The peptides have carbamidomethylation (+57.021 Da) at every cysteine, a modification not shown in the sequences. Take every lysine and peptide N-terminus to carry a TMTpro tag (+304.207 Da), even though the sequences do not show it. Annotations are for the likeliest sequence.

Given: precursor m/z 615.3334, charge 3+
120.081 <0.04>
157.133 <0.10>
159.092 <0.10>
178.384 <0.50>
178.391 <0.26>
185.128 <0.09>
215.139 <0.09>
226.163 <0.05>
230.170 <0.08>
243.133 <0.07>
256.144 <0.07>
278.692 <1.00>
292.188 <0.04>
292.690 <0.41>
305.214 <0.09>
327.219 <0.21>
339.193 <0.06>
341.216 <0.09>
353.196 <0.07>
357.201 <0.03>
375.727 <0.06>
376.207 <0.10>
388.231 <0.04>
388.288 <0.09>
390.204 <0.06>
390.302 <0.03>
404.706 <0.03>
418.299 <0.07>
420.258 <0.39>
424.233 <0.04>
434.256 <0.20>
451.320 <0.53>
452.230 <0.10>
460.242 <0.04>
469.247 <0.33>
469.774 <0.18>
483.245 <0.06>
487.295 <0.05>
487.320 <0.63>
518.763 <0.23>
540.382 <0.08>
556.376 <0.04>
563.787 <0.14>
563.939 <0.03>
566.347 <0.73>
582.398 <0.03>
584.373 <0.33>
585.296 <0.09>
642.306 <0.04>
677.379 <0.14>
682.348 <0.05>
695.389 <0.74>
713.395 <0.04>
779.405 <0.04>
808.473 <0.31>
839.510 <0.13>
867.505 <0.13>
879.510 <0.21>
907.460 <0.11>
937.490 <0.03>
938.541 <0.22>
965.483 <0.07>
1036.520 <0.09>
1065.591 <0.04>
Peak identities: 451.320 [y1 +K], 226.163 [y1^2+], 566.347 [y2 +D], 695.389 [y3 +E], 808.473 [y4 +L], 879.510 [y5 +A], 1065.591 [y6 +W], 418.299 [b1 +I], 585.296 [b2 +S(ph)], 682.348 [b3 +P], 779.405 [b4 +P], 965.483 [b5 +W], 1036.520 [b6 +A], 677.379 [y3-H2O], 339.193 [y3-H2O^2+], 487.320 [b2-H3PO4], 584.373 [b3-H3PO4], 867.505 [b5-H3PO4], 938.541 [b6-H3PO4], 390.302 [a1], 937.490 [a5], 157.133 [int AL-CO], 185.128 [int AL], 215.139 [int LE-CO], 243.133 [int LE], 452.230 [int PPWA], 159.092 [imm(W)], 305.214 [tag ion]
Leading candidate: IS(ph)PPWALEDK
Reliability: near certain
Calculated mass: 1842.9778 Da
Precursor error: +0.3 ppm
Bond coverage: 9 of 9
Source protein: Pleckstrin homology domain-containing family A member 6 (Plekha6, Q7TQG1)
Location: 383-392
Protein's organism: Mus musculus
Precursor neutral mass: 1842.978 Da
Order taken from the database: none

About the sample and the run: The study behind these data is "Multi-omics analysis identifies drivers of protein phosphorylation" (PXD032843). The analysed material came from Mus musculus. Peptides were generated by digestion with trypsin. Ions fragmented via HCD.